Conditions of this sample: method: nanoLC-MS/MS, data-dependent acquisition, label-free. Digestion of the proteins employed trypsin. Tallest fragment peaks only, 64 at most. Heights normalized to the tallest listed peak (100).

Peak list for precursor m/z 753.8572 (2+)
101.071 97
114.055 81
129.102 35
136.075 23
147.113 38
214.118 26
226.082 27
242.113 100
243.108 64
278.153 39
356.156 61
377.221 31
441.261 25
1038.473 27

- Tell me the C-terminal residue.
  That is lysine (K).

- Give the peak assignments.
  147.113 y1, 278.153 y2, 377.221 y3, 1038.473 y9, 114.055 b1, 242.113 b2, 356.156 b3, 129.102 y1-H2O, 214.118 a2, 243.108 int QN, 101.071 immonium Q

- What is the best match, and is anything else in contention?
  [Acetyl]-AQNLTSSEQEVMK
Conf.: almost certain

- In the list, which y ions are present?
  y1, y2, y3 and y9.